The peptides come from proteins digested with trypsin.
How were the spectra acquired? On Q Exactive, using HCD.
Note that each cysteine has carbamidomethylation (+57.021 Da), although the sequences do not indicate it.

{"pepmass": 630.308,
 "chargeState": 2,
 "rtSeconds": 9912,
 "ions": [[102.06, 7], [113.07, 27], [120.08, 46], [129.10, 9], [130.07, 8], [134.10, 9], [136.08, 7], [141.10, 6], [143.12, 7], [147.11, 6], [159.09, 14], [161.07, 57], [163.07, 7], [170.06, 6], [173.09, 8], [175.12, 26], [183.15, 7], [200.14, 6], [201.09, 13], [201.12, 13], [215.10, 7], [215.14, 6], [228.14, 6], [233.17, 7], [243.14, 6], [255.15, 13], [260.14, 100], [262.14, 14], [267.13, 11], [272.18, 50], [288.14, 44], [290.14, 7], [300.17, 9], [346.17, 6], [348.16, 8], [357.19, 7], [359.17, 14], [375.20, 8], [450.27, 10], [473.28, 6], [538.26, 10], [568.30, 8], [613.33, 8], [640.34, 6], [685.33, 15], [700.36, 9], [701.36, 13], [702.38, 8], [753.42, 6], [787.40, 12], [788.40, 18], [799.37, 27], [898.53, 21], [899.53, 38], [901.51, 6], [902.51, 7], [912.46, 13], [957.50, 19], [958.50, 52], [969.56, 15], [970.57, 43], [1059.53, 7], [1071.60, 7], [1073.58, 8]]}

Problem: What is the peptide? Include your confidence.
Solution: EAFLNFYAER 99%

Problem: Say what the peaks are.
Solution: imm. F at 120.08; y6 at 799.37; y1 at 175.12; y5 at 685.33; b2 at 201.09; y7 at 912.46; y4 at 538.26; a2 at 173.09; y3 at 375.20; b3 at 348.16; y3-H2O at 357.19; imm. Y at 136.08; y8 at 1059.53; a1 at 102.06